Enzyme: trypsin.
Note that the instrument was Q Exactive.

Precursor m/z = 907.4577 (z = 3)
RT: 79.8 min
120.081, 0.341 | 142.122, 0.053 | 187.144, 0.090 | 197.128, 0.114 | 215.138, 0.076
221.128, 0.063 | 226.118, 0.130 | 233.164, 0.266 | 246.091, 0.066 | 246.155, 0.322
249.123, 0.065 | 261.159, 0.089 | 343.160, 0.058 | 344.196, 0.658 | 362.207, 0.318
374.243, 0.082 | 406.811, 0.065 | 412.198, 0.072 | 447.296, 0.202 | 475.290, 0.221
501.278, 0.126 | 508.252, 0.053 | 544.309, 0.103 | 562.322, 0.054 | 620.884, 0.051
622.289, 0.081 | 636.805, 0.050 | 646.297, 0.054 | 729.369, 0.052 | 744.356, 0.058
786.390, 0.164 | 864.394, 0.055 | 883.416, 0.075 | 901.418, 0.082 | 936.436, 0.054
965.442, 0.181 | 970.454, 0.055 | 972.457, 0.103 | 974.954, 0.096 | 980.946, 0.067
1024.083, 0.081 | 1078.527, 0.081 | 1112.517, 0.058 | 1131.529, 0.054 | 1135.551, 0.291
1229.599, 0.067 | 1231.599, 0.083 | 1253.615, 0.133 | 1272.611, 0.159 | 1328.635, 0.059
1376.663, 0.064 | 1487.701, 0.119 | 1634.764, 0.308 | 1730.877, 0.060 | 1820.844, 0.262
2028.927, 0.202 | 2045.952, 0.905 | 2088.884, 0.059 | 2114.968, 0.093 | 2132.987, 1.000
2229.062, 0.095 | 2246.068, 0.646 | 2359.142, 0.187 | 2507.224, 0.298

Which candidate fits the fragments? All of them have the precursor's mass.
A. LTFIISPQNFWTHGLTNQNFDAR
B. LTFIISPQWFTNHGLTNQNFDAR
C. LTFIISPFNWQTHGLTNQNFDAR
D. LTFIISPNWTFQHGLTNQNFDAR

Answer: B
b and y ions matched to peaks: 19 for A, 22 for B, 19 for C and 18 for D.

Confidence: near certain, 99%
Ion assignments:
imm F: 120.081
a2: 187.144
b2-H2O: 197.128
b2: 215.138
internal-TF-CO: 221.128
internal-PQ: 226.118
internal-FI-CO: 233.164
y2: 246.155
internal-TF: 249.123
internal-FI: 261.159
b3-H2O: 344.196
b3: 362.207
internal-FII: 374.243
internal-PQW: 412.198
a4: 447.296
b4: 475.290
y4: 508.252
y5: 622.289
y11²⁺: 636.805
y13²⁺: 744.356
y7: 864.394
y8: 965.442
y16²⁺: 974.954
y9: 1078.527
y10: 1135.551
b21-NH3²⁺: 1229.599
y21²⁺: 1253.615
y11: 1272.611
y13: 1487.701
y14: 1634.764
y15: 1820.844
y17-NH3: 2028.927
y17: 2045.952
y18-H2O: 2114.968
y18: 2132.987
y19-NH3: 2229.062
y19: 2246.068
y20: 2359.142